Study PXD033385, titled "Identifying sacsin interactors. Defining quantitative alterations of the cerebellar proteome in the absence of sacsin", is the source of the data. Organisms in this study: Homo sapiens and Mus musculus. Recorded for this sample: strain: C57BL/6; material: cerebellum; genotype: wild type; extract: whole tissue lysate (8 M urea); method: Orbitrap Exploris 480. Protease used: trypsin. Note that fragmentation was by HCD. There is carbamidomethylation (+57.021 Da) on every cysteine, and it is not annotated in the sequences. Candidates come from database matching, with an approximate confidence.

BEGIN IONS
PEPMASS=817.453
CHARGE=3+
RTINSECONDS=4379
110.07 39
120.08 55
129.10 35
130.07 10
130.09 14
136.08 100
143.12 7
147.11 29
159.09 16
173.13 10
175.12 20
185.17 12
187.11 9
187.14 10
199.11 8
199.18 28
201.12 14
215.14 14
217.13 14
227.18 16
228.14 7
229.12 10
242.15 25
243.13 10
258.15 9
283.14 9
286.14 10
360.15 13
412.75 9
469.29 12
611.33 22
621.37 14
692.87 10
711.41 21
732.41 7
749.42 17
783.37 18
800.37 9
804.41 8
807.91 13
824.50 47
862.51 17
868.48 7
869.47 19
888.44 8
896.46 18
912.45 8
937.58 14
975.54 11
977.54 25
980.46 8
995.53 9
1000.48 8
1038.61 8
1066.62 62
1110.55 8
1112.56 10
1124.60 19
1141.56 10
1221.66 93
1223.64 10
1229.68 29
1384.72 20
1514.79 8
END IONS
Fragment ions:
- 120.08: b2-NH3++
- 136.08: Imm-Y
- 175.12: y1+
- 187.11: internal SV
- 199.11: internal PT
- 199.18: internal II-CO
- 201.12: internal DL-CO
- 215.14: internal IE-CO
- 227.18: internal II
- 229.12: internal DL
- 242.15: internal LQ
- 243.13: internal IE
- 360.15: internal PFD
- 412.75: b8++
- 469.29: b9++
- 611.33: y10++
- 621.37: y5+
- 692.87: y11++
- 711.41: b7+
- 732.41: y6-NH3+
- 749.42: y6+
- 824.50: b8+
- 862.51: y7+
- 937.58: b9+
- 977.54: y8+
- 1066.62: b10+
- 1124.60: y9+
- 1221.66: y10+
- 1229.68: b11+
- 1384.72: y11+
Call: VRVPTTGIIEYPFDLQSVIFR
Certainty: 99%
Other possibilities: -
Theoretical neutral mass: 2449.3369 Da; Explained intensity: 64%; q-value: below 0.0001; Precursor neutral mass: 2449.337 Da